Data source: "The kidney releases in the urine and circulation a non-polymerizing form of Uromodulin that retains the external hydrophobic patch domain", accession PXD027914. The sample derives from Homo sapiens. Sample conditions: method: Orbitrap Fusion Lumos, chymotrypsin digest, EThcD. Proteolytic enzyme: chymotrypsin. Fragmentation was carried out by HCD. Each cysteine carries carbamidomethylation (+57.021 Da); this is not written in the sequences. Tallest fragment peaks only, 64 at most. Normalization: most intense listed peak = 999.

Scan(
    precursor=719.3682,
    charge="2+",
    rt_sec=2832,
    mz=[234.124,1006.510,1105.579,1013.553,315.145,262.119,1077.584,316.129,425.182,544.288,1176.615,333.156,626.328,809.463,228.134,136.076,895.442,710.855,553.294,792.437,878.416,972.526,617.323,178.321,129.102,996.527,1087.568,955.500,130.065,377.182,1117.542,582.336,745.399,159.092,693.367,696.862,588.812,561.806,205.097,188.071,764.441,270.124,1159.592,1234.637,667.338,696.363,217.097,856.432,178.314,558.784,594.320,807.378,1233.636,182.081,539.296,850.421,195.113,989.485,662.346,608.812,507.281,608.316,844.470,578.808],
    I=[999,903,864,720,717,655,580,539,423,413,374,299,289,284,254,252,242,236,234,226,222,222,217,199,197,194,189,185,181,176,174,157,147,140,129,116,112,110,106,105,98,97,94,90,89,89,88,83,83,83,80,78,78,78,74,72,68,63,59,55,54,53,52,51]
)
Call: NFYPREAKVQW - 99%
Precursor mass error: +1.2 ppm
Matched intensity: 72%
Measured neutral mass: 1436.722 Da
Specificity: one end was not made by the enzyme
Residues the ladder does not order: P4-E6
Identified fragments: 234.124 -> a2 | 1006.510 -> b8 | 1105.579 -> b9 | 1013.553 -> y8 | 315.145 -> y2-H2O | 262.119 -> b2 | 1077.584 -> a9 | 316.129 -> y2-NH3 | 425.182 -> b3 | 544.288 -> b9-H2O^2 | 1176.615 -> y9 | 333.156 -> y2 | 228.134 -> int VQ | 136.076 -> imm Y | 710.855 -> parent-NH3^2 | 553.294 -> b9^2 | 878.416 -> b7 | 617.323 -> b10^2 | 996.527 -> y8-NH3 | 1087.568 -> b9-H2O | 582.336 -> int PREAK | 159.092 -> imm W | 588.812 -> y9^2 | 205.097 -> y1 | 1159.592 -> y9-NH3 | 1234.637 -> b10 13C | 807.378 -> b6 | 1233.636 -> b10 | 850.421 -> a7 | 989.485 -> b8-NH3 | 662.346 -> y10^2 | 608.812 -> b10-NH3^2 | 507.281 -> y8^2 | 608.316 -> b10-H2O^2